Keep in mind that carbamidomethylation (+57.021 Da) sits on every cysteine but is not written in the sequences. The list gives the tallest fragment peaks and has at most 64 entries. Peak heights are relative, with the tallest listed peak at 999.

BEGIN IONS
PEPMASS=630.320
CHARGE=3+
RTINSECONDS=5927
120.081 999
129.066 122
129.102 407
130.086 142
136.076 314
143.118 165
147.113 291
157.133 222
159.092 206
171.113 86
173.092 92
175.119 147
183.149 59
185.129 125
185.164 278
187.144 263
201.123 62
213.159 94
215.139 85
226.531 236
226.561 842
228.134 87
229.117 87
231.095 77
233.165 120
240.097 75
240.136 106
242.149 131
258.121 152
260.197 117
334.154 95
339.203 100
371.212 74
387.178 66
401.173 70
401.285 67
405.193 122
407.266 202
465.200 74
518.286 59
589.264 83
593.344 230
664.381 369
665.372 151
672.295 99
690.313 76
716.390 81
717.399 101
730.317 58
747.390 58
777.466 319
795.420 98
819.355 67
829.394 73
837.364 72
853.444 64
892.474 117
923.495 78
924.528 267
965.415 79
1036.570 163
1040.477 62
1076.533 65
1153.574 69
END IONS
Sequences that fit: {"EKDYATEQFLAWFIK": "confident, 99%"}
Formula: C91H129N19O25 | Calculated mass: 1887.9407 Da | Share of listed intensity explained: 46% | Cleavages seen: 8 of 14 | Species: Fervidobacterium pennivorans | Neutral mass: 1887.938 Da
Peaks accounted for: 120.081: immonium F; 129.102: y1-18; 664.381: y5; 777.466: y6; 136.076: immonium Y; 147.113: y1; 924.528: y7; 593.344: y4; 159.092: immonium W; 407.266: y3; 130.086: y1-17; 405.193: internal-AWF; 260.197: y2; 240.136: b2-18; 589.264: b5-18; 965.415: b8; 690.313: b6-18; 465.200: internal-YATE; 837.364: b7; 819.355: b7-18; 518.286: y8-17^2

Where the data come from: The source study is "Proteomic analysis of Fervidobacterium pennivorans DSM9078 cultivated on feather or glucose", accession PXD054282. Sampled organism(s): Fervidobacterium pennivorans DSM 9078. The protein sample was treated with trypsin for digestion. Instrument = Orbitrap Exploris 480.